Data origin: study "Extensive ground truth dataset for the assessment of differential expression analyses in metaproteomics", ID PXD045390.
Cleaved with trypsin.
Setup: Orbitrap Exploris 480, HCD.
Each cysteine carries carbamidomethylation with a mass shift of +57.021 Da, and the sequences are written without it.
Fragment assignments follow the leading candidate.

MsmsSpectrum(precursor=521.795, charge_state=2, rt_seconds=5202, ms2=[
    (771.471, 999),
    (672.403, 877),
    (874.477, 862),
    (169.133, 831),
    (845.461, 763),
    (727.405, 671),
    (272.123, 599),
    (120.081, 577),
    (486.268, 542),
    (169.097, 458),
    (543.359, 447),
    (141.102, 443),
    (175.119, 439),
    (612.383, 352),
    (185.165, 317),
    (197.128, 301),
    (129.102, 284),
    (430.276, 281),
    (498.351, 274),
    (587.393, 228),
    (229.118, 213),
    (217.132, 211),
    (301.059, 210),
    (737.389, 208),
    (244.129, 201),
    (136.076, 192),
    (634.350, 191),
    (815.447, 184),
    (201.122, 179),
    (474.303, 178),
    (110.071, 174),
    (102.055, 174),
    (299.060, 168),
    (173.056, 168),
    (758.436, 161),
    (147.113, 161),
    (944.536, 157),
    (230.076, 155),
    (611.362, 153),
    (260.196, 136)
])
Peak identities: y1+ +R = 175.119 | y4+ +AAI = 430.276 | y5+ +I = 543.359 | y6+ +E = 672.403 | y7+ +V = 771.471 | b2+ +DG = 173.056 | b3+ +V = 272.123 | a3+ = 244.129 | immonium E = 102.055
Leading candidate: DGVVEIAAIR
ID confidence: 90%
Calculated monoisotopic mass: 1041.5819 Da
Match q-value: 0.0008
Protein: Type II toxin-antitoxin system RelE/ParE family toxin (pRL90281, Q1M8G1)
Location: 74-83
Order taken from the database: D1-G2, A7-I9